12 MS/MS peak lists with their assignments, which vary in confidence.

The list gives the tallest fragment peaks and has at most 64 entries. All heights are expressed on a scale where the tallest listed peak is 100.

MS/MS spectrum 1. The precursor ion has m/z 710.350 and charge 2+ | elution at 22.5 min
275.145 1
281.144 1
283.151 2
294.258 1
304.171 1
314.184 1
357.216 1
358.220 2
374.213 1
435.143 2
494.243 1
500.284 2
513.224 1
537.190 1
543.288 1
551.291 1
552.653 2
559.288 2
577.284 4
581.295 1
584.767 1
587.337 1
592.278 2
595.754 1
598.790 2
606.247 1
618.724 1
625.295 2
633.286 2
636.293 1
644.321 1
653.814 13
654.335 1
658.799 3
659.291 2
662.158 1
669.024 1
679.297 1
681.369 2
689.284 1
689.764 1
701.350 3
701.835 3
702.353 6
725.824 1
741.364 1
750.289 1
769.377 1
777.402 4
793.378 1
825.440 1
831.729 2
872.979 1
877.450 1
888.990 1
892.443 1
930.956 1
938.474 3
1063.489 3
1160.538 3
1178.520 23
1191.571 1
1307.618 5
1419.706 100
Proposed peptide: LKN[Deamidated]GNDSLEIC[Carbamidomethyl]R 0.99
Explained peaks:
- p, 1419.706
- y10, 1178.520
- y11^2, 653.814
- y6, 777.402
- y4, 577.284
- y9, 1063.489
- p-18^2, 701.350
- p-17^2, 701.835
- b6-18, 625.295
- b3, 357.216
- y7, 892.443
- b10^2, 543.288

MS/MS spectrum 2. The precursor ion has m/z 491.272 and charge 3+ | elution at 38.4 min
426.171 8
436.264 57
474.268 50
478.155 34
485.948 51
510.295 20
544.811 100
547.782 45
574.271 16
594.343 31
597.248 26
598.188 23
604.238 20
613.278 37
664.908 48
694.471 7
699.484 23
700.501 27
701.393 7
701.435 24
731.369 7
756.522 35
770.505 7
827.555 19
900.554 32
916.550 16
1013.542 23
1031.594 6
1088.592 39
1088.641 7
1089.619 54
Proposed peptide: IGNVGDC[Carbamidomethyl]GLK[Carbamidomethyl]LLR 0.35
Explained peaks:
- y9^2, 544.811
- y9, 1088.592
- y6, 756.522
- y10^2, 594.343
- y8-18, 1013.542
- y5, 699.484
- y7, 916.550
- y8, 1031.594

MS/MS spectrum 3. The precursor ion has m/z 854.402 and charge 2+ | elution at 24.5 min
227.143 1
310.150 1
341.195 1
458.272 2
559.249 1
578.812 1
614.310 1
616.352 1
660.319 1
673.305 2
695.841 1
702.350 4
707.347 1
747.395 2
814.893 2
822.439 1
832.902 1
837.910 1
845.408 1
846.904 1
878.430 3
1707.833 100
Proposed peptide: TKEVDEQMMNIQNK 0.60
Explained peaks:
- y7, 878.430
- y6, 747.395
- y5, 616.352
- y9-18^2, 559.249
- p-18^2, 845.408

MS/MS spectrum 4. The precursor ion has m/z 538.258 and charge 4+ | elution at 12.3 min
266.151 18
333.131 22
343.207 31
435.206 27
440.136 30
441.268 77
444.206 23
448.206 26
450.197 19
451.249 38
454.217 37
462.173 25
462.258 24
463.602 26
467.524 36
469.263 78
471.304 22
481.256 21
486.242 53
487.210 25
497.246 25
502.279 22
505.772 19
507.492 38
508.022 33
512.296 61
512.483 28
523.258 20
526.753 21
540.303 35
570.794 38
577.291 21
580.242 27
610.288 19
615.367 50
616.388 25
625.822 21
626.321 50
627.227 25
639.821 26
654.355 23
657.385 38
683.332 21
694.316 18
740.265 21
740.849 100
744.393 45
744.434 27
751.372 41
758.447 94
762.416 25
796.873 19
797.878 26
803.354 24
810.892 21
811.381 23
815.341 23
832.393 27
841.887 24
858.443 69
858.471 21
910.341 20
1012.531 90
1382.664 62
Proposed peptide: RPSQANNDQEDHTWKRPA 0.50
Explained peaks:
- y11, 1382.664
- y5, 657.385
- b4-18, 451.249
- y3, 343.207
- y14-18^2, 832.393
- y8-17^2, 497.246
- y4, 471.304
- b5-17, 523.258
- y8^2, 505.772
- y13-18^2, 796.873

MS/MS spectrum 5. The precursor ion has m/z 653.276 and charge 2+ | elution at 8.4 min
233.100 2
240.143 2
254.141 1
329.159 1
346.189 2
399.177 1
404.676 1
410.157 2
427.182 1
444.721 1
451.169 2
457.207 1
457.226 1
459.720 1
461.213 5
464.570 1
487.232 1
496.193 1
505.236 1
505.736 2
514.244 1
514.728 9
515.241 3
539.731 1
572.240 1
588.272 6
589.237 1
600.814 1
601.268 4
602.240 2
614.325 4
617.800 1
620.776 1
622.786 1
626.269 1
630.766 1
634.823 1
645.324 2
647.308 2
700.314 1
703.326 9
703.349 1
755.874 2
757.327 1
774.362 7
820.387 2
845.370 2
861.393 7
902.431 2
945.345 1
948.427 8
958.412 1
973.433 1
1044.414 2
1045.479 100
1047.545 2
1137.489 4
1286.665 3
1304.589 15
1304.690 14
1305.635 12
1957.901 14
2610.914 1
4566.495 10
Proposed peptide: EMPSSANQN[Deamidated]GNR 0.99
Explained peaks:
- y10, 1045.479
- y10-17^2, 514.728
- y6, 703.326
- y9, 948.427
- y8, 861.393
- y7, 774.362
- y4, 461.213
- y3, 346.189
- a2, 233.100
- y7-17, 757.327
- y3-17, 329.159
- y10-18^2, 514.244

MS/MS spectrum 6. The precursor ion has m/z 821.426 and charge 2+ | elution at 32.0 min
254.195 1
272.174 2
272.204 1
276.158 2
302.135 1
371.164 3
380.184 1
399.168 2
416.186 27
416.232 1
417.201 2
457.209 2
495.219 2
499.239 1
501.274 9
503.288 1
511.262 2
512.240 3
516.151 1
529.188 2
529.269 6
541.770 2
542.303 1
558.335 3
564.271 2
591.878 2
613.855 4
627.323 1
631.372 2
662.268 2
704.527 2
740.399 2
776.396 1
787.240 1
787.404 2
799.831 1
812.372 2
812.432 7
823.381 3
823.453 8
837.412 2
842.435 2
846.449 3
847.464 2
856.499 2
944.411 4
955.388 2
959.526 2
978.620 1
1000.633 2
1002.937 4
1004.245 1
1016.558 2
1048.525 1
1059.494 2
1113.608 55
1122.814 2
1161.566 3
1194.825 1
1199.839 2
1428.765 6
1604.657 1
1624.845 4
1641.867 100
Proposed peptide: [Carbamidomethyl]-GVSDLPGLTDTEKPR 0.25
Explained peaks:
- p, 1641.867
- y10, 1113.608
- b4, 416.186
- a5, 501.274
- p-18^2, 812.432
- b5, 529.269
- y13, 1428.765
- y11^2, 613.855
- y7, 846.449
- y9, 1016.558
- y2, 272.174
- b5-18, 511.262
- y8, 959.526

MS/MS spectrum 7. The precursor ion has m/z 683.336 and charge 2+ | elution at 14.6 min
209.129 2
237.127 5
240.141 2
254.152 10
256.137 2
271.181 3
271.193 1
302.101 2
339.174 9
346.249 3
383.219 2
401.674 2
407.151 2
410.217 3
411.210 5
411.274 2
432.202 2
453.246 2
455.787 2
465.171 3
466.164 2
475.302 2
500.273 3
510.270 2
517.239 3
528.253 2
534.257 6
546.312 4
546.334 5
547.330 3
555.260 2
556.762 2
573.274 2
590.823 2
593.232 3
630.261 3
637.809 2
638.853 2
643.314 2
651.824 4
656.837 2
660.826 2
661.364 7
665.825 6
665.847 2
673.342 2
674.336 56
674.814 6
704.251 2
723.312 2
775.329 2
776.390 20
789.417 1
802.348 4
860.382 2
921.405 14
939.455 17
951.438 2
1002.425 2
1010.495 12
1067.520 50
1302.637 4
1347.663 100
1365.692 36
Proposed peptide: [Carbamidomethyl]-QIGAYDDAEKAK 0.45
Explained peaks:
- p-18^2, 674.336
- y10, 1067.520
- p, 1365.692
- y7, 776.390
- y8, 939.455
- y9, 1010.495
- b3-17, 339.174
- y6, 661.364
- y10^2, 534.257
- y5, 546.334
- b7-18, 802.348
- y3, 346.249
- a2, 271.181
- AYDD internal, 465.171
- DDA internal, 302.101
- b9-18, 1002.425
- y4, 475.302
- b5-17, 573.274

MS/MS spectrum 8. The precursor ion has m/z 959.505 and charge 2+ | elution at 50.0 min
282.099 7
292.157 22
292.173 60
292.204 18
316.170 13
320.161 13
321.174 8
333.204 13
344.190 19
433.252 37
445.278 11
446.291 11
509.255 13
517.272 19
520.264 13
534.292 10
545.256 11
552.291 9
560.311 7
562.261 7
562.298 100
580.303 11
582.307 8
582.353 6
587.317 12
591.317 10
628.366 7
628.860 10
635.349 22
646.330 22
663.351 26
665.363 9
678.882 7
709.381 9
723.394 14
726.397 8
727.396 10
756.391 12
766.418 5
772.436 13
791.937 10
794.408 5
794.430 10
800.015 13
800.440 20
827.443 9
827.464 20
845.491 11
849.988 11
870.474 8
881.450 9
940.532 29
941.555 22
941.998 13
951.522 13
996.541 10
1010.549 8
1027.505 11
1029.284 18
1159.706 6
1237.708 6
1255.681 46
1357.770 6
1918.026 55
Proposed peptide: [Carbamidomethyl]-YVLETPFALTGSHNLAK 0.75
Explained peaks:
- b4, 562.298
- a2, 292.173
- p, 1918.026
- y12, 1255.681
- b3, 433.252
- y9, 940.532
- b5, 663.351
- a5, 635.349
- PFA internal, 316.170
- b2, 320.161
- y4, 445.278
- y8, 827.443
- y7-17, 709.381
- y7, 726.397
- y13^2, 678.882
- y5, 582.353
- b14^2, 794.408

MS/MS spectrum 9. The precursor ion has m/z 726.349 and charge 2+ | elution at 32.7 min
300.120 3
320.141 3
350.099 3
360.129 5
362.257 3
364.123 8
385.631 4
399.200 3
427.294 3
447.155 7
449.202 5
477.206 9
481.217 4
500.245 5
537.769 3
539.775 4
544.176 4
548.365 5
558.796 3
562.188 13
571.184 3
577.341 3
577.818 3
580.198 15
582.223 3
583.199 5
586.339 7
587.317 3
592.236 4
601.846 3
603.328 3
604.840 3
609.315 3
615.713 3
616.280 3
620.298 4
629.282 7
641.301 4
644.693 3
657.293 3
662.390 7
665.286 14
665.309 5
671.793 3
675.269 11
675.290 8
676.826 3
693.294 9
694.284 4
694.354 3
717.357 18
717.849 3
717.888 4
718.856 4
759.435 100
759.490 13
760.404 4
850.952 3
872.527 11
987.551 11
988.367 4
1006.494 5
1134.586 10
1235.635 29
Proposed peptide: SETM[Oxidation]DIPDSVTIK 0.90
Explained peaks:
- y7, 759.435
- y11, 1235.635
- p-18^2, 717.357
- b5, 580.198
- b5-18, 562.188
- b6-18, 675.269
- y8, 872.527
- y9, 987.551
- y10, 1134.586
- TM[Oxidation]DI internal, 477.206
- TM[Oxidation]D internal, 364.123
- b6-64, 629.282
- b4-18, 447.155
- PDSVT internal, 500.245
- y11-18^2, 609.315
- y10-18^2, 558.796
- b3-18, 300.120
- p-17^2, 717.849

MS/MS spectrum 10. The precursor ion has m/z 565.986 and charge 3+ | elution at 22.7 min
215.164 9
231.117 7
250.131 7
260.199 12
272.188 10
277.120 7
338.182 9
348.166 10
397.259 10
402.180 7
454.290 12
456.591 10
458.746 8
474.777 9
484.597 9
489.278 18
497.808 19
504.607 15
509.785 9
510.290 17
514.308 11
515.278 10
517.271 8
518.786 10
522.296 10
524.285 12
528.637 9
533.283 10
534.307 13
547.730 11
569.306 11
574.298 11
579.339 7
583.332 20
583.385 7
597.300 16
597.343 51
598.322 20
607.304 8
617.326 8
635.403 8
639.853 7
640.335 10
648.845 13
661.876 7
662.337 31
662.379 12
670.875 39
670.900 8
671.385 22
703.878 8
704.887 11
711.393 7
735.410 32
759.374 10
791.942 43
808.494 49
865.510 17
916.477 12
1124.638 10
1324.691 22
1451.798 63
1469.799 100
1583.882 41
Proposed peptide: IIEFAEKPK[Carbamidomethyl]GEHLK 0.50; alternatively IIEFAEKPKGE[Carbamidomethyl]HLK 0.15
Positional isomers that this scan does not fully resolve.
Explained peaks under the best match:
- y12, 1469.799
- y10^2, 597.343
- y13^2, 791.942
- y11^2, 670.875
- y5, 583.332
- y2, 260.199
- y3, 397.259
- y11-18^2, 661.876

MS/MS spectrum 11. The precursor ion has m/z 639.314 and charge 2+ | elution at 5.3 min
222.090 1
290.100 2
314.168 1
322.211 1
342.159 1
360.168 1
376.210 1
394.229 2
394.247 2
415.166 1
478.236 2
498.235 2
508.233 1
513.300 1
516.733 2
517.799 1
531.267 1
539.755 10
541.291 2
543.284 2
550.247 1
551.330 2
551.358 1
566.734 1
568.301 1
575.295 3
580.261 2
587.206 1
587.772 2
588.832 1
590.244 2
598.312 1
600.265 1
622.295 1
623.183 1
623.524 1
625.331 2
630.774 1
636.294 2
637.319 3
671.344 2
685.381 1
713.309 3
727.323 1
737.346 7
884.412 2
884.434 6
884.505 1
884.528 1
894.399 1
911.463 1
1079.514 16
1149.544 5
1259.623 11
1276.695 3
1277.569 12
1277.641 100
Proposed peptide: KAH[Carbamidomethyl]FTASSSER 0.40
Explained peaks:
- y9^2, 539.755
- y7, 737.346
- y10, 1149.544
- y8, 884.412
- y6, 636.294
- y4, 478.236
- b3, 394.229
- b4, 541.291
- a4, 513.300
- b3-18, 376.210
- y7-18^2, 360.168

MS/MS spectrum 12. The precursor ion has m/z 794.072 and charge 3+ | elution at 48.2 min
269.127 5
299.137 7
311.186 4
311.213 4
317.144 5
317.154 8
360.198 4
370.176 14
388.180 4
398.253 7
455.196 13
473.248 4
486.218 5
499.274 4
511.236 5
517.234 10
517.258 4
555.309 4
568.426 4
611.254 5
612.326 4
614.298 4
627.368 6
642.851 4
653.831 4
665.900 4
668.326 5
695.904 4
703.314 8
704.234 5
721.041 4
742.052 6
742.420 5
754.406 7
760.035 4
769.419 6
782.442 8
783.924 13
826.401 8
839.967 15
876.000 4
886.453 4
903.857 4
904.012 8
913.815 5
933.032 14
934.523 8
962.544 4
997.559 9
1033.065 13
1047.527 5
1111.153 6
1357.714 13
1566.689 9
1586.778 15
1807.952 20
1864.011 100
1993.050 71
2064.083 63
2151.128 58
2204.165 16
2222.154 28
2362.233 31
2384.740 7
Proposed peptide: SAASAEGGAIVVEEFGEKFEKPK 0.85
Explained peaks:
- y17, 1864.011
- y18, 1993.050
- y19, 2064.083
- y20, 2151.128
- y21, 2222.154
- y21-18, 2204.165
- y14^2, 839.967
- b5-18, 370.176
- b6, 517.234
- b4-18, 299.137
- b4, 317.144
- y8, 962.544
- y9^2, 555.309

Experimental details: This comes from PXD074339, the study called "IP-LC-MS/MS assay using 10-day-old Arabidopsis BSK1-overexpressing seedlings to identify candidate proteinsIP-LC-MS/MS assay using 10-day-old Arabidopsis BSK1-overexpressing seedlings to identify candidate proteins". Source organism: Arabidopsis thaliana. Experimental condition: material: seedlings; time: 10 days; extract: anti-GFP immunoprecipitation. The proteins were cleaved with trypsin. MS instrument: timsTOF Pro | fragmentation: CID.